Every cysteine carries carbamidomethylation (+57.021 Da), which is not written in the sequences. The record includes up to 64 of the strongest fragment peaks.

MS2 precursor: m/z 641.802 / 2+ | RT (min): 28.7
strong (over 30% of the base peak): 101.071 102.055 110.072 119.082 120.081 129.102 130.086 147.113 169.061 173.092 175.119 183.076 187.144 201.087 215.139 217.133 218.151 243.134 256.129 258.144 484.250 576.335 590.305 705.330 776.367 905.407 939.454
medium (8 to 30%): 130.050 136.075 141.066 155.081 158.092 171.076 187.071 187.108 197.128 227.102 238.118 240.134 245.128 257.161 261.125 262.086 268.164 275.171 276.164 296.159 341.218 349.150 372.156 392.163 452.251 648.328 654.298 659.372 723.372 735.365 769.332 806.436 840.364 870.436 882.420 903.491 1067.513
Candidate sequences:
  EGEPFM[Oxidation]SSAIAK | 99%
Matched intensity: 30%
Bonds covered: 7 of 11
From protein: Uncharacterized protein (PHATRDRAFT_54686, B7G2A6)
Residues: 739-750
Species: Phaeodactylum tricornutum
Peak assignments: a1 at 102.06, imm. F at 120.08, y1-18 at 129.10, y1-17 at 130.09, y1 at 147.11, b2-18 at 169.06, b2 at 187.07, y2 at 218.15, internal PFM[Oxidation] at 392.16, y9-64(2+) at 452.25, y9(2+) at 484.25, y6 at 576.34, y7-64 at 659.37, y7 at 723.37, y8-64 at 806.44, y8 at 870.44, y9-64 at 903.49

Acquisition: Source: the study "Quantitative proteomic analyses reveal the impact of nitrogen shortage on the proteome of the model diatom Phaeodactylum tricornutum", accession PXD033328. Source organism: Phaeodactylum tricornutum. The protease here was trypsin. The mass spectrometer used was Q Exactive HF, with HCD as the fragmentation method.